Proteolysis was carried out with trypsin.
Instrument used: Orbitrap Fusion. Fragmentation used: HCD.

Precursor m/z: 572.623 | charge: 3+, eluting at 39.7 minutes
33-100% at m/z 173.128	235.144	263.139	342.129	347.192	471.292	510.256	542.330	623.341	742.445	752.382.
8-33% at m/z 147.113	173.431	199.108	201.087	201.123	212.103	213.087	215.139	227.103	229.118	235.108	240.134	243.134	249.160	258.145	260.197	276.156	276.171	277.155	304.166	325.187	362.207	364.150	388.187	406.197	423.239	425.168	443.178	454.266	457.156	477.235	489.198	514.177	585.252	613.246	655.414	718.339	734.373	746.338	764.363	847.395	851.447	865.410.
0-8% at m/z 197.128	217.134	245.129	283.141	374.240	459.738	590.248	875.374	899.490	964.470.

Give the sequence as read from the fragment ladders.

Precursor m/z 572.623 at 3+ works out to 1714.847 Da neutral mass.

y ladder as read from the C-terminus, with water plus a proton (19.018) as the base:
y1 147.113: +128.095 = K
y2 276.156: +129.043 = E
y3 347.192: +71.036 = A
y4 510.256: +163.064 = Y
y5 623.341: +113.085 = L/I
y6 752.382: +129.041 = E
y7 851.447: +99.065 = V
Going from the last y ion to the whole peptide (MH+): 864.41 = an unassigned stretch

b ladder from the N-terminus, baseline proton = 1.007:
b2 276.171: +275.164 = a gap, perhaps F + K
b3 423.239: +147.068 = F
b(n) 764.363: +341.124 = an unassigned stretch
b(n) 865.410: +101.047 = T
b(n) 964.470: +99.060 = V

Combined: [275.164 Da]F[341.124 Da]TVELYAEK. These steps give only the mass of each gap. Mass does not tell L from I, so L stands for either.

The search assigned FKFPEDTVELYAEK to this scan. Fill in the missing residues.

Gap 275.164 -> FK (275.163)
Gap 341.124 -> PED (341.122)
Whole peptide: calculated 1714.845 Da, measured 1714.847.

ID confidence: 0.99
Fragment annotation: 147.113 = y1 | 258.145 = y2-H2O | 276.156 = y2 | 276.171 = b2 | 342.129 = internal-PED | 347.192 = y3 | 364.150 = internal-YAE | 388.187 = internal-ELY-H2O | 406.197 = internal-ELY | 423.239 = b3 | 443.178 = internal-PEDT | 477.235 = internal-ELYA | 489.198 = internal-FPED | 510.256 = y4 | 623.341 = y5 | 734.373 = y6-H2O | 752.382 = y6 | 764.363 = b6 | 847.395 = b7-H2O | 851.447 = y7 | 865.410 = b7 | 964.470 = b8